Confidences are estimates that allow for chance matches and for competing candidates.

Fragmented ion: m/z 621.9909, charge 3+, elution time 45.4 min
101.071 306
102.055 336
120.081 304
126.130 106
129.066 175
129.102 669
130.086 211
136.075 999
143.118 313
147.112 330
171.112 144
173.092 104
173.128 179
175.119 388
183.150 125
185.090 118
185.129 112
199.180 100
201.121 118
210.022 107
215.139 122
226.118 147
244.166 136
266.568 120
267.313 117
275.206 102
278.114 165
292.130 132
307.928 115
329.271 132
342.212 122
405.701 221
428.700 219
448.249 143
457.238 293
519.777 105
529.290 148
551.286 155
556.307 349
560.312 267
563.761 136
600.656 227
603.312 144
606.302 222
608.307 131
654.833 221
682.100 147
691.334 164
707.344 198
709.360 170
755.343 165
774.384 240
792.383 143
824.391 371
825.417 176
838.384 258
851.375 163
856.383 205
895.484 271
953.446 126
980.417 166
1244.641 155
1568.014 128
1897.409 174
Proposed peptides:
  VDNKVPIEITM[Oxidation]GEM[Oxidation]KK [99%]
Calculated mass: 1862.9482 Da; Precursor error: +1.4 ppm; Backbone bonds with an ion: 10 of 15; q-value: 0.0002; Neutral mass: 1862.951 Da
Peak annotations:
101.071 306 unknown
102.055 336 imm. E
120.081 304 unknown
126.130 106 unknown
129.066 175 unknown
129.102 669 y1-H2O
130.086 211 y1-NH3
136.075 999 unknown
143.118 313 unknown
147.112 330 y1
171.112 144 unknown
173.092 104 unknown
173.128 179 unknown
175.119 388 unknown
183.150 125 unknown
185.090 118 unknown
185.129 112 unknown
199.180 100 unknown
201.121 118 unknown
210.022 107 unknown
215.139 122 unknown
226.118 147 unknown
244.166 136 unknown
266.568 120 unknown
267.313 117 unknown
275.206 102 y2
278.114 165 unknown
292.130 132 unknown
307.928 115 unknown
329.271 132 unknown
342.212 122 NKV internal
405.701 221 unknown
428.700 219 y7++
448.249 143 b8++
457.238 293 b4
519.777 105 unknown
529.290 148 unknown
551.286 155 y4
556.307 349 b5
560.312 267 unknown
563.761 136 unknown
600.656 227 prec-CH4SO+++
603.312 144 unknown
606.302 222 y10++
608.307 131 y5
654.833 221 y11++
682.100 147 unknown
691.334 164 unknown
707.344 198 unknown
709.360 170 unknown
755.343 165 y6
774.384 240 unknown
792.383 143 unknown
824.391 371 unknown
825.417 176 unknown
838.384 258 y7-H2O
851.375 163 unknown
856.383 205 y7
895.484 271 b8
953.446 126 unknown
980.417 166 unknown
1244.641 155 unknown
1568.014 128 unknown
1897.409 174 unknown

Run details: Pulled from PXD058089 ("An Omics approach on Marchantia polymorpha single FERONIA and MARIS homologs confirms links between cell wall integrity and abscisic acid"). The sample was taken from Marchantia polymorpha. Experimental condition: run type: fraction series; material: thallus with rhizoids; pooled conditions: Tak-1, Tak-2, Mpfer-1, Mpmri-1; extract: strong cation exchange fractionation; fraction: SCX fraction 7. Proteins were cut into peptides with trypsin. Data were collected with HCD fragmentation on Q Exactive Plus.